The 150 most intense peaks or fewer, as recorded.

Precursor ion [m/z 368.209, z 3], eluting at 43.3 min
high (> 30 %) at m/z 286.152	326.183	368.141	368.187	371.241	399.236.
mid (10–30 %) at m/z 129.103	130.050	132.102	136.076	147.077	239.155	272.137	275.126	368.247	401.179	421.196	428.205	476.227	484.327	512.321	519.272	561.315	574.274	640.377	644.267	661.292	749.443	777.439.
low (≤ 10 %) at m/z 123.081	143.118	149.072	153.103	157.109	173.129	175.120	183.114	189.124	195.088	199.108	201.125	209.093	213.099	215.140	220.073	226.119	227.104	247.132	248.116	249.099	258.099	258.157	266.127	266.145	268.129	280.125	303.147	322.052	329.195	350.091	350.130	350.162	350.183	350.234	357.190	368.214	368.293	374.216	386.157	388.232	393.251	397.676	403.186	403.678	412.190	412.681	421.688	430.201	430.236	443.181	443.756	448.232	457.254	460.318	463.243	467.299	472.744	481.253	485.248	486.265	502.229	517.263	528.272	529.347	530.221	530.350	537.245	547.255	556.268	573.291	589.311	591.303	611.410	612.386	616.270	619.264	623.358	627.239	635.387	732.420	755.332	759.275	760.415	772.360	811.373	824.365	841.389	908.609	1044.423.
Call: RELLQHHGL (very strong)
Modifications: none
Intensity explained: 31%
Cleavages seen: 7 of 8
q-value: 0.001
From protein: Stabilin-1 (STAB1, Q9NY15)
Taxon: Homo sapiens
Neutral mass: 1101.605 Da
Annotation:
132.102,y1
189.124,y2
258.157,a2
286.152,b2
326.183,y3
371.241,a3
399.236,b3
403.186,QHH internal
463.243,y4
484.327,a4
486.265,b8 2+
512.321,b4
574.274,y5-NH3
591.303,y5
612.386,a5
623.358,b5-NH3
640.377,b5
749.443,a6
760.415,b6-NH3
777.439,b6

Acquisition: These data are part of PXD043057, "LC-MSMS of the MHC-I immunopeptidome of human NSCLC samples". Source organism: Homo sapiens. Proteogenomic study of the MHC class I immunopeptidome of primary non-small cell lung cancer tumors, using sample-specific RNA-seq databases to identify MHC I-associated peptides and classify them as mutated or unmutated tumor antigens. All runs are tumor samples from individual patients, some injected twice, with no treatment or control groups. Experimental condition: material: lung tumor tissue; clinical group: non-small cell lung carcinoma; extract: MHC class I immunoprecipitation (W6/32), eluted peptides. Measurement was carried out with no protease digestion. Instrument used: orbitrap.